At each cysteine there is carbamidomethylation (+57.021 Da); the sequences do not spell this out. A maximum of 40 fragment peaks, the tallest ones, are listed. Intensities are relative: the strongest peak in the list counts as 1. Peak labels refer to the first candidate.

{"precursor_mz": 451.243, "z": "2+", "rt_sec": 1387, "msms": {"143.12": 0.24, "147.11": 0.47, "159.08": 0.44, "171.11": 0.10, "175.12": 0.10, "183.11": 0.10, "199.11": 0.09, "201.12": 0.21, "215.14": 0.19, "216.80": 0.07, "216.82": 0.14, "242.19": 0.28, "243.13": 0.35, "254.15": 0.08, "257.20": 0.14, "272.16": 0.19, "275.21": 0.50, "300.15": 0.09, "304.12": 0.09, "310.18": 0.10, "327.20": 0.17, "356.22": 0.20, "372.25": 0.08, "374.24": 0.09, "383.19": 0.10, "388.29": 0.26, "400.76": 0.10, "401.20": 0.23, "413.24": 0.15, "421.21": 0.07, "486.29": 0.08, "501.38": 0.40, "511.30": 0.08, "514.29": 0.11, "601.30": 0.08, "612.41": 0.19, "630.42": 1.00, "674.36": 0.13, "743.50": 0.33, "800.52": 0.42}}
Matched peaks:
147.11 y1
159.08 b2
272.16 b3
401.20 b4
254.15 b3-H2O
383.19 b4-H2O
Candidates:
* SALEWAPK	90%
Formula: C42H64N10O12 | Intensity explained: 18% | Backbone bonds with an ion: 4 of 7 | Organism: Bos taurus | Residues the ladder does not order: S1-A2, W5-P7

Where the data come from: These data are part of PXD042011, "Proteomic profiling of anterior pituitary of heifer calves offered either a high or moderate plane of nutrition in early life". The analysed material came from Bos taurus. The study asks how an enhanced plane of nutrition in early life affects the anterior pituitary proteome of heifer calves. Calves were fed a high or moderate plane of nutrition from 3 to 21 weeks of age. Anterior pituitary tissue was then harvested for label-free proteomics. Experimental condition: material: anterior pituitary; time: 21 weeks of age. Cleavage enzyme: trypsin. Fragmentation: HCD; instrument: Q Exactive HF.